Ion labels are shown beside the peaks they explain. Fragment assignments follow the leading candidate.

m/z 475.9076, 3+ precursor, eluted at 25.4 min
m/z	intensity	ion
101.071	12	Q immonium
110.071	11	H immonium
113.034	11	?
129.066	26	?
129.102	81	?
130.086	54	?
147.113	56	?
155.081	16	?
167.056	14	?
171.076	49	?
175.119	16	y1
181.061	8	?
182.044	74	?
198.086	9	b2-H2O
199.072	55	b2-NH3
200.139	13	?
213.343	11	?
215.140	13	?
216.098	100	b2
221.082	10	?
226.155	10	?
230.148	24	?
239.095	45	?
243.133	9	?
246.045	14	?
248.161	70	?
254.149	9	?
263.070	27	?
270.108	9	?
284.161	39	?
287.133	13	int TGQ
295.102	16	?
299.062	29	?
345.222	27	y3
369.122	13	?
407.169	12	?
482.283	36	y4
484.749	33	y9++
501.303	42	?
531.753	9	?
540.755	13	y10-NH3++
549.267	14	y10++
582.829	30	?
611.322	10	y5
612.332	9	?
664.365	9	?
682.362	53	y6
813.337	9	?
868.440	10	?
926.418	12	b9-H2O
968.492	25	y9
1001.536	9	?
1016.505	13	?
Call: TNIETGQAEHGLR, 99%
Modifications: none | Chemical formula: C58H96N20O22 | Calculated monoisotopic mass: 1424.7008 Da | Intensity explained: 33% | Cleavages seen: 8 of 12 | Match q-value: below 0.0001 | Precursor neutral mass: 1424.701 Da

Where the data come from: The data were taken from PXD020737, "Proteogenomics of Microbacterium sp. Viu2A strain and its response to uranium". The material is from Microbacterium sp. Sample conditions: strain: Viu2A. Cleaved with trypsin. Spectra were acquired on Q Exactive HF.